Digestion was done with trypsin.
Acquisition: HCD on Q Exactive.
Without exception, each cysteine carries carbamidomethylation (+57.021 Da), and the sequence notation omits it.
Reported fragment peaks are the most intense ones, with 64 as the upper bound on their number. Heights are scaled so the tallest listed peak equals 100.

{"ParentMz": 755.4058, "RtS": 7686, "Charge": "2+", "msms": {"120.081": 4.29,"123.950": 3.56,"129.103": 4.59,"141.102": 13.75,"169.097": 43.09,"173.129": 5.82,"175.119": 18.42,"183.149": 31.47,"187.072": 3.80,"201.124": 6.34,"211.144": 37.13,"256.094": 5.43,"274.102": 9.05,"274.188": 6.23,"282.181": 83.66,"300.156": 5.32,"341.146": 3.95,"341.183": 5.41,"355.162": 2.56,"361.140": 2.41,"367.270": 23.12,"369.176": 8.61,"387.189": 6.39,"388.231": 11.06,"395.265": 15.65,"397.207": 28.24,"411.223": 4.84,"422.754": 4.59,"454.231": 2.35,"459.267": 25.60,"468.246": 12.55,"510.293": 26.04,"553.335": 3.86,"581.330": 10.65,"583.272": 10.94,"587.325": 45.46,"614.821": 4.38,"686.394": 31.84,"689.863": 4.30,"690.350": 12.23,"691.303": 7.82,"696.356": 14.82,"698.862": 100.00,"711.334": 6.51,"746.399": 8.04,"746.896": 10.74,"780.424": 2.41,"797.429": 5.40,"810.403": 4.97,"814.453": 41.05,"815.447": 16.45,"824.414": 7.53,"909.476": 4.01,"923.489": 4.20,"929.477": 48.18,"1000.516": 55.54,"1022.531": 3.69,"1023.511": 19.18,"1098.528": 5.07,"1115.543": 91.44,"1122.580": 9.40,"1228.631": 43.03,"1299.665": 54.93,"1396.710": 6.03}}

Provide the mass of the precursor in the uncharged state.
Computed: 1508.797 Da. Method: (m/z − 1.00728) × 2.

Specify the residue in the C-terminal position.
Arginine (R).

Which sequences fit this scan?
LPALDADQVQANVR (prob. 99%)

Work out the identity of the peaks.
698.86 [y13(2+)] | 1115.54 [y10] | 282.18 [b3] | 1000.52 [y9] | 1299.67 [y12] | 929.48 [y8] | 587.33 [y5] | 169.10 [internal-PA] | 1228.63 [y11] | 814.45 [y7] | 211.14 [b2] | 686.39 [y6] | 183.15 [a2] | 397.21 [internal-PALD] | 510.29 [b5] | 459.27 [y4] | 367.27 [a4] | 175.12 [y1] | 395.27 [b4] | 696.36 [b7] | 141.10 [internal-PA-CO] | 468.25 [internal-PALDA] | 690.35 [y13-NH3(2+)] | 388.23 [y3] | 583.27 [internal-PALDAD] | 746.90 [prec-NH3(2+)] | 581.33 [b6] | 1122.58 [b11] | 746.40 [prec-H2O(2+)] | 824.41 [b8] | 274.19 [y2] | 1396.71 [y13] | 797.43 [y7-NH3] | 300.16 [internal-ALD] | 614.82 [y11(2+)] | 689.86 [y13-H2O(2+)] | 923.49 [b9] | 553.34 [a6] | 187.07 [internal-DA]